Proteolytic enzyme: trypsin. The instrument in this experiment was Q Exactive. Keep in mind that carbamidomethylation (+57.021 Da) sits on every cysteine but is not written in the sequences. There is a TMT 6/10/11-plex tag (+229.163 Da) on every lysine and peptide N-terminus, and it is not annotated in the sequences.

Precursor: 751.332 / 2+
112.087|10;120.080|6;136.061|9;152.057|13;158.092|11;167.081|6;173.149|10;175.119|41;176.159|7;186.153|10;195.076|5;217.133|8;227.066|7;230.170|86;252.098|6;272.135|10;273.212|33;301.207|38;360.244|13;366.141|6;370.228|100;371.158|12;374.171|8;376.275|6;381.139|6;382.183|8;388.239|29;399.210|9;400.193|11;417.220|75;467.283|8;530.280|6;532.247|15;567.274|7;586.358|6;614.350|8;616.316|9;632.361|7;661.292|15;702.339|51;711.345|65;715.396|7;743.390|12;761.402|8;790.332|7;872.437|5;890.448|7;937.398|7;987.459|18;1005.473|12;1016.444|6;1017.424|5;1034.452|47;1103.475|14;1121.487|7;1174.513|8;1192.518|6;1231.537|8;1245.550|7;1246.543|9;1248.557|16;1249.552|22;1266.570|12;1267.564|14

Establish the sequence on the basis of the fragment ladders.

Since the precursor at m/z 751.332 has charge 2+, its neutral mass is 1500.649 Da.

Reading from the C-terminal end, the y series starts at water plus a proton (19.018):
y1 175.119: +156.101 = R
y3 417.220: +242.101 = a gap (could be N + Q, in either order)
y4 532.247: +115.027 = D
y5 661.292: +129.045 = E
y6 790.332: +129.040 = E
y7 937.398: +147.066 = F
y8 1034.452: +97.054 = P
MH+ exceeds the last y ion by 467.20, corresponding to unidentified residues

The steps fix <gap 467.20>PFEED<gap 242.101>R, where a mass stands for residues that they leave open.

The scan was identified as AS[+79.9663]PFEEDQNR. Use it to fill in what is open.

- [+229.1629]-AS[+79.9663]: calculated 467.198, observed 467.20
- QN: calculated 242.102, observed 242.101
The whole peptide comes to 1500.645 Da, against 1500.649 measured.

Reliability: almost certain, 99%
What each peak is: {"112.087": "imm. R-NH3", "120.080": "imm. F", "158.092": "y1-NH3+", "175.119": "y1+", "230.170": "tag ion", "272.135": "y2-NH3+", "273.212": "a1+", "301.207": "b1+", "370.228": "b2-H3PO4+", "374.171": "internal PFE", "399.210": "y3-H2O+", "400.193": "y3-NH3+", "417.220": "y3+", "467.283": "b3-H3PO4+", "532.247": "y4+", "614.350": "b4-H3PO4+", "661.292": "y5+", "702.339": "parent-H3PO4++", "743.390": "b5-H3PO4+", "790.332": "y6+", "872.437": "b6-H3PO4+", "937.398": "y7+", "987.459": "b7-H3PO4+", "1016.444": "y8-H2O+", "1017.424": "y8-NH3+", "1034.452": "y8+", "1103.475": "y9-H3PO4+"}